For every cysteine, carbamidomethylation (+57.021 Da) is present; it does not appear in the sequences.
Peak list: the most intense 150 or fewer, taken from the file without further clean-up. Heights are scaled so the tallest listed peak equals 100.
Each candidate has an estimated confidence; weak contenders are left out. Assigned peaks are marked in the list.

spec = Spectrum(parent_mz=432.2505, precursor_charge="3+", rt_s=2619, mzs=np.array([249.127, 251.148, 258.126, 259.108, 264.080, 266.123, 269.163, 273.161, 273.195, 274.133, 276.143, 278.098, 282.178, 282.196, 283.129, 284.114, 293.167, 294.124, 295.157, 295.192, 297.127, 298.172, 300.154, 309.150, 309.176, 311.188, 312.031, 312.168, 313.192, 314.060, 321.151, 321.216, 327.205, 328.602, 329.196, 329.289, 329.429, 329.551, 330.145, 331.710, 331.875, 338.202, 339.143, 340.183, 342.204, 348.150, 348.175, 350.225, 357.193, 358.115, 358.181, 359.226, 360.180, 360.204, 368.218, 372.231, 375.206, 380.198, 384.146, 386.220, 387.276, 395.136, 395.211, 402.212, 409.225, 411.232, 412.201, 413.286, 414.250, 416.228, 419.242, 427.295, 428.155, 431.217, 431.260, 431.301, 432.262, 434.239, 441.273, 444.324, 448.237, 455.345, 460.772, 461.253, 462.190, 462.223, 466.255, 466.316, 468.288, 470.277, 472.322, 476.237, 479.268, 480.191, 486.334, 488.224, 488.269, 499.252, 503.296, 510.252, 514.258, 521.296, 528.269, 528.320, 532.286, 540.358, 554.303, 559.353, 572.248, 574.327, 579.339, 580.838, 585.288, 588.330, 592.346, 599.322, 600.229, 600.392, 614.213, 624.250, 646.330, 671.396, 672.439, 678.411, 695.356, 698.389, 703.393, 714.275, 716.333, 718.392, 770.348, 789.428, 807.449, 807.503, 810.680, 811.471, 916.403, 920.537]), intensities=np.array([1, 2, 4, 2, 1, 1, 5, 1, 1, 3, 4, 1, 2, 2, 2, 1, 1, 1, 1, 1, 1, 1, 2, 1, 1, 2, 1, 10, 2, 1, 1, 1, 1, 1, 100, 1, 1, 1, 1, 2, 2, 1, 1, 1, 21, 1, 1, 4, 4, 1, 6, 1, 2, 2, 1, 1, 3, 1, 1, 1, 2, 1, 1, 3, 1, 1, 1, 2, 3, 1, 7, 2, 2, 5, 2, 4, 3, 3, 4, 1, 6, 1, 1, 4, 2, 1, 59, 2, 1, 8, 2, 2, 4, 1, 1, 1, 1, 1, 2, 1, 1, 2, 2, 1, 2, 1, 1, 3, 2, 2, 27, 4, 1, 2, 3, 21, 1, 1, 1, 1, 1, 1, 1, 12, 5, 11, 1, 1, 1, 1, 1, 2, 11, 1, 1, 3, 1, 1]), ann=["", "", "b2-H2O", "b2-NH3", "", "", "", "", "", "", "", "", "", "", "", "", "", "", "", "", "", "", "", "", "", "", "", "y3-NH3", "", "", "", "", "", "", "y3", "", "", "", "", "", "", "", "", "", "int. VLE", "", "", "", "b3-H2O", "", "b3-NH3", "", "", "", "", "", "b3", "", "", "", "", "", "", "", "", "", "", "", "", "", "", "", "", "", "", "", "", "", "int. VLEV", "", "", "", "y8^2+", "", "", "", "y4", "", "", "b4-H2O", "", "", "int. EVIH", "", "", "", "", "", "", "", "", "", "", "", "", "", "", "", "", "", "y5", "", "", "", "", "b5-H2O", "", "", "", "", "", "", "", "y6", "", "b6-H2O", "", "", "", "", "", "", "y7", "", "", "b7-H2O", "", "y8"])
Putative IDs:
- QFVLEVIHPGR: secure, 99%
Molecular formula: C60H95N17O15 | Calculated mass: 1293.7194 Da | Explained intensity: 61% | Bond coverage: 6 of 10 | Protein match: 40S ribosomal protein S24 (F2D510) | Organism: Hordeum vulgare | Measured neutral mass: 1293.730 Da

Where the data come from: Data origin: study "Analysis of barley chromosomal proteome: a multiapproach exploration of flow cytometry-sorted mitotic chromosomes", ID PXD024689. The sample was prepared from Hordeum vulgare. Sample conditions: strain: Morex. Enzyme used for proteolysis: trypsin. Spectrometer: maXis.